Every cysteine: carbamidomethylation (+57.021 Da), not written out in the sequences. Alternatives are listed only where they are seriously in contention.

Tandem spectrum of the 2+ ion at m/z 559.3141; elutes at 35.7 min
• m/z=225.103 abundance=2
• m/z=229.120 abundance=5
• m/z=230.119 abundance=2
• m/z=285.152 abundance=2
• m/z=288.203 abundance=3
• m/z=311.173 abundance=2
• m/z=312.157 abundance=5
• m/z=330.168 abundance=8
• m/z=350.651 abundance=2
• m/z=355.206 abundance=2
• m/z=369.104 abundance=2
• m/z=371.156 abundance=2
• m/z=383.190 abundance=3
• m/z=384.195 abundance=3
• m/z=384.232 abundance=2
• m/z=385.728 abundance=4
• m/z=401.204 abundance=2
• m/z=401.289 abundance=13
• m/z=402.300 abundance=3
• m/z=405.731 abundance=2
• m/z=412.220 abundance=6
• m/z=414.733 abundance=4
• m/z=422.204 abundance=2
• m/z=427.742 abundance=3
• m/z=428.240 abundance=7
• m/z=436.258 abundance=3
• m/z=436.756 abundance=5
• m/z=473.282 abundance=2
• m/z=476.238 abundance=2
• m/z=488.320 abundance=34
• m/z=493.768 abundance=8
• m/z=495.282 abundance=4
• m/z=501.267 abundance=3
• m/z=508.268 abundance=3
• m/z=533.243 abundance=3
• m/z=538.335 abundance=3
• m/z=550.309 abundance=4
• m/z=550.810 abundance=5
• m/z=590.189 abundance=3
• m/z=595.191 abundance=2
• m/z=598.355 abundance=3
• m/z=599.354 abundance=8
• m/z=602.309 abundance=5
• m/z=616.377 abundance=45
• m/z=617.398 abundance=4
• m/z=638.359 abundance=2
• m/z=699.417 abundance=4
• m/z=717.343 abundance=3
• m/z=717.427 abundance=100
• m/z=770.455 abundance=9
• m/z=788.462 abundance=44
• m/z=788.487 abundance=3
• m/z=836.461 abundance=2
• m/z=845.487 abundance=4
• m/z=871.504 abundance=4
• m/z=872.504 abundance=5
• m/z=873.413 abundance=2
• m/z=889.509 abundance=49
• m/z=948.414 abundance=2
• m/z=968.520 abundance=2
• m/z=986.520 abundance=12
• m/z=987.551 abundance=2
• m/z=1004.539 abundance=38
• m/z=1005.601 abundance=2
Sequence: LDTATQSLIR
P(correct): 0.65
Competing matches: LDTATQSLLR (0.35)
Mass alone cannot separate the I and L versions.
Measured neutral mass: 1116.614 Da
Fragment assignments (top candidate): 229.120: b2+, 288.203: y2+, 312.157: b3-H2O+, 330.168: b3+, 383.190: b4-H2O+, 385.728: y7-H2O++, 401.204: b4+, 401.289: y3+, 436.258: y8-H2O++, 488.320: y4+, 493.768: y9-H2O++, 550.309: p-H2O++, 550.810: p-NH3++, 599.354: y5-NH3+, 616.377: y5+, 699.417: y6-H2O+, 717.343: b7+, 717.427: y6+, 770.455: y7-H2O+, 788.462: y7+, 871.504: y8-H2O+, 889.509: y8+, 986.520: y9-H2O+, 1004.539: y9+

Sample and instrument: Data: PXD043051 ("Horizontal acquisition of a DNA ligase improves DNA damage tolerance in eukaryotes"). Biological source: Adineta vaga. Experimental condition: material: whole animal soluble protein extract. Protease: trypsin. The instrument used was timsTOF Pro.